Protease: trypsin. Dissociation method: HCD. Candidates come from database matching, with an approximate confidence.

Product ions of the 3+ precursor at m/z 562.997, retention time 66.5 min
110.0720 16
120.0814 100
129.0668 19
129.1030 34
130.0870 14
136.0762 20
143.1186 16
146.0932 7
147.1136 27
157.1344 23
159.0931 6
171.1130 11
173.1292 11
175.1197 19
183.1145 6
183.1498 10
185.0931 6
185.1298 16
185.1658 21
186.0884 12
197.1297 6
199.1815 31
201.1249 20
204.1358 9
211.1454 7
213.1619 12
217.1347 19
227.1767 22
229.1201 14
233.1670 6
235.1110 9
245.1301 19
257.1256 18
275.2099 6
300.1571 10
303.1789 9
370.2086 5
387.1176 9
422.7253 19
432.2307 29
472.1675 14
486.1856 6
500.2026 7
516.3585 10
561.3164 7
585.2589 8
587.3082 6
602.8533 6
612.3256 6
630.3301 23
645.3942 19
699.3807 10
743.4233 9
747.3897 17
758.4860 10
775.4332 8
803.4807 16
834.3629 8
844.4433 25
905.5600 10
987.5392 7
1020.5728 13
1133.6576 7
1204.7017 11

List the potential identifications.
AGQLIALDFIEGAIKK [0.99]

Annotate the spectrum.
Imm-F = 120.0814, b2 = 129.0668, y1-18 = 129.1030, y1-17 = 130.0870, y1 = 147.1136, b3 = 257.1256, y2 = 275.2099, int(ALD) = 300.1571, b4 = 370.2086, y5 = 516.3585, y11^2 = 602.8533, y6 = 645.3942, y7 = 758.4860, y8 = 905.5600, y9 = 1020.5728, y10 = 1133.6576, y11 = 1204.7017

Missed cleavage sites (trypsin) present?
Missed cleavages: 1; C-terminal to K15.

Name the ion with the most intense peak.
m/z 120.0814 is Imm-F: the immonium ion of phenylalanine.

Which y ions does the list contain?
y1, y2, y5, y6, y7, y8, y9, y10 and y11.

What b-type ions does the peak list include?
b2, b3 and b4.